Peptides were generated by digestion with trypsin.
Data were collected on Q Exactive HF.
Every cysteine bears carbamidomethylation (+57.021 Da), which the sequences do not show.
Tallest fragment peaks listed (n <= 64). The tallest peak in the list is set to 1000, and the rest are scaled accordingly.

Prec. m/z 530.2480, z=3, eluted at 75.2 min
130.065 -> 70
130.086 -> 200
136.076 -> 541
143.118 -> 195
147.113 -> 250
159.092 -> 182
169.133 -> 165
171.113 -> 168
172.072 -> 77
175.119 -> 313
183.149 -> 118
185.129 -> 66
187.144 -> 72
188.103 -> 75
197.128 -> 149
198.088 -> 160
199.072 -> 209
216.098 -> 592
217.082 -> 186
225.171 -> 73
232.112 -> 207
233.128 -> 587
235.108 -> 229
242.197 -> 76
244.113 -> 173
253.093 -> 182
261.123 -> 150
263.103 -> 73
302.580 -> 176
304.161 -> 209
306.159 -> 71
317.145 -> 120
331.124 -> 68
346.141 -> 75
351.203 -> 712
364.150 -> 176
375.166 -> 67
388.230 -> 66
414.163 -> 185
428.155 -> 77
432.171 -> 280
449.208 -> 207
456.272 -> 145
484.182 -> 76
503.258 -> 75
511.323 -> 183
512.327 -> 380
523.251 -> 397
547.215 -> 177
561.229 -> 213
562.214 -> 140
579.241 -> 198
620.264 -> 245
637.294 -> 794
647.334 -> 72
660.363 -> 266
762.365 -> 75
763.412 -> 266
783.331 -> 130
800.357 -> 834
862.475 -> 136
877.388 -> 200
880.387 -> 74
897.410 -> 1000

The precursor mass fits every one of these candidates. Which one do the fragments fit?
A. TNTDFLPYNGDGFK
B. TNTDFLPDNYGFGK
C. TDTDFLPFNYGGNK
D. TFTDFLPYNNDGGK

Candidate A: TNTDFLPYNGDGFK.

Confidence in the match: 99%
Matched peaks:
147.113	y1 +K
351.203	y3 +GF
523.251	y5 +GD
637.294	y6 +N
800.357	y7 +Y
897.410	y8 +P
449.208	y8(2+)
216.098	b2 +TN
317.145	b3 +T
432.171	b4 +D
579.241	b5 +F
130.086	y1-NH3
620.264	y6-NH3
783.331	y7-NH3
880.387	y8-NH3
198.088	b2-H2O
199.072	b2-NH3
414.163	b4-H2O
561.229	b5-H2O
562.214	b5-NH3
188.103	a2
172.072	internal NG
217.082	internal TD
233.128	internal PY-CO
235.108	internal DF-CO
261.123	internal PY
263.103	internal DF
331.124	internal NTD
346.141	internal TDF-H2O
364.150	internal TDF
375.166	internal PYN
547.215	internal PYNGD
136.076	immonium Y